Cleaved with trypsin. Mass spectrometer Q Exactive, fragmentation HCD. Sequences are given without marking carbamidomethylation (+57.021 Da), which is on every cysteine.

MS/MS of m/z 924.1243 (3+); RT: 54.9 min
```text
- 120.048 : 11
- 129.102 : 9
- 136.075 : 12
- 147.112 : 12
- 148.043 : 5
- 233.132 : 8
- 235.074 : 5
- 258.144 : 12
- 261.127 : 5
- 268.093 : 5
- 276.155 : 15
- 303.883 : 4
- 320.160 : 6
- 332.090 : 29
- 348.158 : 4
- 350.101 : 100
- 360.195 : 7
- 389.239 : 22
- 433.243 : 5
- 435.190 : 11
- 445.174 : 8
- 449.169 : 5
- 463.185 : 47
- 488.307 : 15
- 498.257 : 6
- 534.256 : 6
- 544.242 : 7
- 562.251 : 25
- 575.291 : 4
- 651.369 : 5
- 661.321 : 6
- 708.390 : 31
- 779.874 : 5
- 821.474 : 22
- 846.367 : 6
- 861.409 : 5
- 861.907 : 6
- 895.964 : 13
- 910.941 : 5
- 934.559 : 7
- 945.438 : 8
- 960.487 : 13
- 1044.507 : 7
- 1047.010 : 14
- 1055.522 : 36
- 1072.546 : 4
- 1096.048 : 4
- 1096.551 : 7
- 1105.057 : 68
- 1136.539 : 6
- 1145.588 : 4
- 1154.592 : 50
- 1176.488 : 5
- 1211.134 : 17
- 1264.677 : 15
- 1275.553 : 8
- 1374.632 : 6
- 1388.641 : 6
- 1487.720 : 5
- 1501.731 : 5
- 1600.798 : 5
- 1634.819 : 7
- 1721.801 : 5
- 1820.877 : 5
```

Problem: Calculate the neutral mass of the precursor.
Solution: 2769.351 Da, obtained as 3 × (m/z − 1.00728).

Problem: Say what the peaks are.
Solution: 147.11 y_1 +K | 276.16 y_2 +E | 389.24 y_3 +L | 488.31 y_4 +V | 651.37 y_5 +Y | 708.39 y_6 +G | 821.47 y_7 +L | 934.56 y_8 +I | 1264.68 y_12 | 1634.82 y_16 | 895.96 y_17++ +R | 960.49 y_18++ +E | 1055.52 y_19++ +W[+3.9949] | 1105.06 y_20++ +V | 1154.59 y_21++ +V | 1211.13 y_22++ +I | 350.10 b_3 +DSM[+15.9949] | 463.19 b_4 +I | 562.25 b_5 +V | 661.32 b_6 +V | 1136.54 b_9 +W[+3.9949]ER | 129.10 y_1-H2O | 258.14 y_2-H2O | 1047.01 y_19-NH3++ | 1096.05 y_20-H2O++ | 1096.55 y_20-NH3++ | 1145.59 y_21-H2O++ | 332.09 b_3-H2O | 445.17 b_4-H2O | 498.26 b_5-CH4SO | 544.24 b_5-H2O | 1072.55 b_9-CH4SO | 1374.63 b_12-NH3 | 435.19 a_4 | 534.26 a_5 | 233.13 int M[+15.9949]I-CO | 235.07 int SM[+15.9949] | 261.13 int M[+15.9949]I | 320.16 int GYV | 348.16 int SM[+15.9949]I | 360.20 int M[+15.9949]IV | 433.24 int LGYV | 575.29 int VW[+3.9949]ER | 136.08 Y immonium

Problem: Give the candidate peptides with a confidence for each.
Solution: DSM[+15.9949]IVVW[+3.9949]ERPASDGGSEILGYVLEK
Match probability: 0.90

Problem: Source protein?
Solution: Titin (TTN, Q8WZ42), residues 23678 to 23702.

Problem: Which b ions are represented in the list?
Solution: b3, b4, b5, b6 and b9.

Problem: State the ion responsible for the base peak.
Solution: The ion b_3 accounts for m/z 350.101: the first 3 residues (DSM), charge 1+.

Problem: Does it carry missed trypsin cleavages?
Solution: Missed cleavages: none.